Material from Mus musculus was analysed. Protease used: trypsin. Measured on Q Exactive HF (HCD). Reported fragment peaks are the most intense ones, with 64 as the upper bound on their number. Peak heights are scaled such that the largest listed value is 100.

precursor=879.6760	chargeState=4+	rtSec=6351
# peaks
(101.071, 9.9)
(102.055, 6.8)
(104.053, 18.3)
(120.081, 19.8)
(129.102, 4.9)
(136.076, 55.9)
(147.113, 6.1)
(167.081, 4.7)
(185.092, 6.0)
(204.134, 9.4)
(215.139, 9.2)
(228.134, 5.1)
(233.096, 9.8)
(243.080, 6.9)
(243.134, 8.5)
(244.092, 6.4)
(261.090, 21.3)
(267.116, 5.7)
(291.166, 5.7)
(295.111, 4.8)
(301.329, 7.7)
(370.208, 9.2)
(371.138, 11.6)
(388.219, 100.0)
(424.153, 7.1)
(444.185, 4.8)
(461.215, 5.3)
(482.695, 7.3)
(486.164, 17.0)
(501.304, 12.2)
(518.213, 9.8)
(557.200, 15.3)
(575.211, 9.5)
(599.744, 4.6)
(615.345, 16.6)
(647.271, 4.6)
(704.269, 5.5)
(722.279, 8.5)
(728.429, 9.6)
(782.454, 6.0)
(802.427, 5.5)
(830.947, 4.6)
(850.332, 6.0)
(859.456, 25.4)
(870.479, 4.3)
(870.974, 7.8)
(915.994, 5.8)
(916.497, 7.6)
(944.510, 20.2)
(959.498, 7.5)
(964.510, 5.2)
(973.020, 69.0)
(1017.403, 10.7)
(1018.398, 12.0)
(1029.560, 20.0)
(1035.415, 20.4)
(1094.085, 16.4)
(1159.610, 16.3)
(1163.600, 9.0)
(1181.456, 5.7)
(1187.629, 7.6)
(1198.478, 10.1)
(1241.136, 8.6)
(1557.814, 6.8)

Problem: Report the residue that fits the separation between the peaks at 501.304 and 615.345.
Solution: Gap 114.041: asparagine (N), residue mass 114.043.

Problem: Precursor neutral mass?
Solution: 3514.675 Da, calculated as (m/z − 1.00728) × 4.

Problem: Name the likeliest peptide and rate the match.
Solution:
- EMQDAFQNAYMELGGLGERVLGFCQLNLPSGK, 99%

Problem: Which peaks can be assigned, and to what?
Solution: immonium Q = 101.071 | a(1)+ = 102.055 | immonium M = 104.053 | immonium F = 120.081 | y(1)-H2O+ = 129.102 | immonium Y = 136.076 | y(1)+ = 147.113 | int. PS-H2O = 167.081 | int. PS = 185.092 | y(2)+ = 204.134 | int. EL-CO = 215.139 | int. LN = 228.134 | a(2)+ = 233.096 | b(2)-H2O+ = 243.080 | int. EL = 243.134 | int. QD = 244.092 | b(2)+ = 261.090 | int. YM-CO = 267.116 | y(3)+ = 291.166 | int. YM = 295.111 | y(4)-H2O+ = 370.208 | b(3)-H2O+ = 371.138 | y(4)+ = 388.219 | int. YME = 424.153 | int. AFQN = 461.215 | b(4)-H2O+ = 486.164 | y(5)+ = 501.304 | b(5)-H2O+ = 557.200 | b(5)+ = 575.211 | y(6)+ = 615.345 | b(6)-H2O+ = 704.269 | b(6)+ = 722.279 | y(7)+ = 728.429 | y(15)++ = 830.947 | b(7)+ = 850.332 | y(16)++ = 859.456 | y(17)++ = 915.994 | y(17)++ isotope = 916.497 | y(18)++ = 944.510 | y(9)+ = 959.498 | y(19)-NH3++ = 964.510 | y(19)++ = 973.020 | b(9)-H2O+ = 1017.403 | b(9)-NH3+ = 1018.398 | y(20)++ = 1029.560 | b(9)+ = 1035.415 | y(21)++ = 1094.085 | y(22)++ = 1159.610 | b(10)-NH3+ = 1181.456 | b(10)+ = 1198.478 | y(23)++ = 1241.136

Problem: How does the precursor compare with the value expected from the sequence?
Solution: Expected m/z 879.6744; deviation +1.9 ppm.

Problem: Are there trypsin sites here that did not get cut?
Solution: n = 1; after R19.